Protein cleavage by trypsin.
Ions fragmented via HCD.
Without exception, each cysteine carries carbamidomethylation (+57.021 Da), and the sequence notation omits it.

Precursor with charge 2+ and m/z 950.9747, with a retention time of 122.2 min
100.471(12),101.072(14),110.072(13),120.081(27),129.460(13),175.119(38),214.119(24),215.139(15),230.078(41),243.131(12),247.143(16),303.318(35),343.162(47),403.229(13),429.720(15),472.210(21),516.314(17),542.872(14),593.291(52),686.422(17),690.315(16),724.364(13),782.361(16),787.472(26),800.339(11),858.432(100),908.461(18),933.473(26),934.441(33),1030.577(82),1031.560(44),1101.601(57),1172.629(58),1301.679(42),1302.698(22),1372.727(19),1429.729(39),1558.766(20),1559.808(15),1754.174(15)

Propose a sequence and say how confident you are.
NDLEGAEAAGWTGILLDR
Assignment confidence: near certain, 99%

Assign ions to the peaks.
175.119: y1, 403.229: y3, 516.314: y4, 686.422: y6, 787.472: y7, 1030.577: y9, 1101.601: y10, 1172.629: y11, 1301.679: y12, 1372.727: y13, 1429.729: y14, 1558.766: y15, 230.078: b2, 343.162: b3, 472.210: b4, 800.339: b8